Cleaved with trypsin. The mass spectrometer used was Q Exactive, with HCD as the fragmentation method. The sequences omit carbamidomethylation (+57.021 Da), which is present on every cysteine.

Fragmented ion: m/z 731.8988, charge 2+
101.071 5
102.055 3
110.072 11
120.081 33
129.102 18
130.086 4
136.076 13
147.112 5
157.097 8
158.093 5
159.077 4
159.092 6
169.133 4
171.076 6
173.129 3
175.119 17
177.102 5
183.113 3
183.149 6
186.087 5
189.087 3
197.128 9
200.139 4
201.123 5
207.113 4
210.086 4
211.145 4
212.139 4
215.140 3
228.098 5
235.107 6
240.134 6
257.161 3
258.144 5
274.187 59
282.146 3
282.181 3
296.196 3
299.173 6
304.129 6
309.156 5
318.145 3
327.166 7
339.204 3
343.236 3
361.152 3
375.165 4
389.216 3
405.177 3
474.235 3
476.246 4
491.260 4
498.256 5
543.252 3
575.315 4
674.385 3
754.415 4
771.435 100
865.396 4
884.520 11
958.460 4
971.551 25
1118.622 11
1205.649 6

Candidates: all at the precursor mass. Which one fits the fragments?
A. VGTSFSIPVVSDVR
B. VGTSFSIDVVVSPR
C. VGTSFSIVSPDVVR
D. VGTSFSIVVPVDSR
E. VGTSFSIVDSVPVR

Choice A, VGTSFSIPVVSDVR. Matched b and y ions: 13 for A, 8 for B, 9 for C, 9 for D and 9 for E.

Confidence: 99%
Annotation: 175.119 is y1 +R | 274.187 is y2 +V | 389.216 is y3 +D | 476.246 is y4 +S | 575.315 is y5 +V | 674.385 is y6 +V | 771.435 is y7 +P | 884.520 is y8 +I | 971.551 is y9 +S | 1118.622 is y10 +F | 1205.649 is y11 +S | 157.097 is b2 +VG | 258.144 is b3 +T | 158.093 is y1-NH3 | 257.161 is y2-NH3 | 754.415 is y7-NH3 | 240.134 is b3-H2O | 327.166 is b4-H2O | 474.235 is b5-H2O | 129.102 is a2 | 159.077 is GT internal | 169.133 is PV-CO internal | 171.076 is TS-H2O internal | 173.129 is SI-CO internal | 183.113 is SI-H2O internal | 183.149 is IP-CO internal | 189.087 is TS internal | 197.128 is PV internal | 201.123 is SI internal | 207.113 is SF-CO internal | 211.145 is IP internal | 235.107 is SF internal | 296.196 is PVV internal | 498.256 is PVVSD internal | 120.081 is immonium F